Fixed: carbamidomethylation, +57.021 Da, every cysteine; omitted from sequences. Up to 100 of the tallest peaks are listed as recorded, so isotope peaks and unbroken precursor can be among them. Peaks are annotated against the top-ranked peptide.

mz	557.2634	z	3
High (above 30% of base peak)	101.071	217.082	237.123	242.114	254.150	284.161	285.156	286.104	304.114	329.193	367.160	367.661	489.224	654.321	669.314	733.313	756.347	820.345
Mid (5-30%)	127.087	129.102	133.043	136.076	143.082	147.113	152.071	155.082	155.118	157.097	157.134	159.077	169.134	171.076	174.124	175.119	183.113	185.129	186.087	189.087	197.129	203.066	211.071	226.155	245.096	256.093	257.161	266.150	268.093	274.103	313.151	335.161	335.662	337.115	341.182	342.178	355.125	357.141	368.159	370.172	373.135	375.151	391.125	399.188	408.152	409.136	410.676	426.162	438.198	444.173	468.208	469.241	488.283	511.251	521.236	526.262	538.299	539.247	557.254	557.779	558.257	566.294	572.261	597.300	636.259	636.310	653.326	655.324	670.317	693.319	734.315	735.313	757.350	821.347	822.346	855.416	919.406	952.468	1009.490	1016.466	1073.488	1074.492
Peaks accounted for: 175.119 y1 +R, 329.193 y3 +PG, 489.224 y4 +C, 636.259 y5 +M[Oxidation], 733.313 y6 +P, 367.160 y6++, 820.345 y7 +S, 410.676 y7++, 919.406 y8 +V, 1016.466 y9 +P, 1073.488 y10 +G, 693.319 y14++, 157.097 b2 +VG, 285.156 b3 +Q, 526.262 b6 +P[Oxidation]GA, 597.300 b7 +A, 654.321 b8 +G, 572.261 y5-CH4SO, 669.314 y6-CH4SO, 335.161 y6-CH4SO++, 756.347 y7-CH4SO, 855.416 y8-CH4SO, 952.468 y9-CH4SO, 1009.490 y10-CH4SO, 438.198 b5-NH3, 636.310 b8-H2O, 129.102 a2, 257.161 a3, 242.114 internal-P[Oxidation]GA, 254.150 internal-GPV, 266.150 internal-PVS-H2O, 284.161 internal-PVS, 313.151 internal-P[Oxidation]GAA, 341.182 internal-GPVS, 370.172 internal-QP[Oxidation]GA, 101.071 imm(Q), 133.043 imm(C(cam)), 335.662 y6-CH4SO++ iso1, 367.661 y6++ iso1, 655.324 b8 iso1, 670.317 y6-CH4SO iso1, 734.315 y6 iso1, 735.313 y6 iso2, 757.350 y7-CH4SO iso1, 821.347 y7 iso1, 822.346 y7 iso2, 1074.492 y10 iso1
Sequence: VGQP[Oxidation]GAAGPVSPM[Oxidation]CPGR (medium)
Observed mass: 1668.768 Da

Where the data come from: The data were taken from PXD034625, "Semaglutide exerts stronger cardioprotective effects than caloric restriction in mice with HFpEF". The sample material stems from Mus musculus. The sample: material: blood plasma. The proteins were cleaved with trypsin. Method used for fragmentation: HCD.